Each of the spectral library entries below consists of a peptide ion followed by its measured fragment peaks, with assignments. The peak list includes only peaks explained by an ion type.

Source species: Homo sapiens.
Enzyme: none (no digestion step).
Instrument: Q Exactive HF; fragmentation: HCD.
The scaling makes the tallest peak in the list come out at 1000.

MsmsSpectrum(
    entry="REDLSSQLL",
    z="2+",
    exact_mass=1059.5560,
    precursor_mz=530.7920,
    mass=[816.391,788.396,688.332,601.299,514.266,401.180,335.664,245.188,216.100,201.125,173.130,132.103,102.056,101.072,86.098,84.046],
    rel_int=[253,76,43,61,47,43,41,78,36,55,69,216,84,79,1000,120],
    assignment=["b7","a7","b6","b5","b4","b3","b6-H2O++","y2","int(SQ)","int(LS)","int(LS-CO)","y1","imm. E","imm. Q","imm. L/I","imm. E-H2O"]
)
Posterior probability: 0.99

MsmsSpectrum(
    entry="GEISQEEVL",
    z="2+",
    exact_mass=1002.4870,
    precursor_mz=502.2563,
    mass=[474.189,345.143,300.158,259.095,258.111,231.173,216.100,201.125,187.073,159.078,132.103,102.056,101.072,86.098,84.046,72.082],
    rel_int=[43,42,52,35,31,75,67,49,207,140,528,135,39,1000,62,441],
    assignment=["int(SQEE)","int(SQE)","b3","int(EE)","int(QE)","y2","int(SQ)","int(IS)","b2","a2","y1","imm. E","imm. Q","imm. L/I","imm. E-H2O","imm. V"]
)
Posterior probability: 0.98